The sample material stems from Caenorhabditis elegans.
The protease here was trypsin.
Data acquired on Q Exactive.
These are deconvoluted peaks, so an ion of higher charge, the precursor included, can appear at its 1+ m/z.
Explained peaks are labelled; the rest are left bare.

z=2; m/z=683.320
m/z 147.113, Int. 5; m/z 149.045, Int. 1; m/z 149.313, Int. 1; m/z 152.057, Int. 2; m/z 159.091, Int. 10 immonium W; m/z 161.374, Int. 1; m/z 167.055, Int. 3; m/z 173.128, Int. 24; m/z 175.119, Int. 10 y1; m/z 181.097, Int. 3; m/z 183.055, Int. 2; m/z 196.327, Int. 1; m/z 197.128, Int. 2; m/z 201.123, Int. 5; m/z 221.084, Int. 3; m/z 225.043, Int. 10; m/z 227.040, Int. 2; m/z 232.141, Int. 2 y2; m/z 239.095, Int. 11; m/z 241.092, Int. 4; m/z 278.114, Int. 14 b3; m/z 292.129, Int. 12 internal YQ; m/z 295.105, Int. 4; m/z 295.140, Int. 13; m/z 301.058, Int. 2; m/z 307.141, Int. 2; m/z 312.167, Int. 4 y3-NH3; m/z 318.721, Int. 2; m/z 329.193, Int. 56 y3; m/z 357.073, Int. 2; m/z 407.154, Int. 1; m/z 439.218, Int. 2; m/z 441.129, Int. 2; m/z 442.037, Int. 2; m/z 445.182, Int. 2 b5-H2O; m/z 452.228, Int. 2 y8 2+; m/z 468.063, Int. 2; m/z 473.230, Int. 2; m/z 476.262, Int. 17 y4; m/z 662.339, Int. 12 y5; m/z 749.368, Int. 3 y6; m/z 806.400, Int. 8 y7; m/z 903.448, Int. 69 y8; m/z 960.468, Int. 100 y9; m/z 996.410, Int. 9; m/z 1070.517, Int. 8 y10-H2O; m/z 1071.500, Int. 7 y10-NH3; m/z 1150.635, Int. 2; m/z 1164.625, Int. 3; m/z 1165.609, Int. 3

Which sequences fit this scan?
GGYQGPGSWFPGR
Certainty: confident

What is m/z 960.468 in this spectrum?
The ion y9 accounts for m/z 960.468: the last 9 residues (GPGSWFPGR), charge 1+.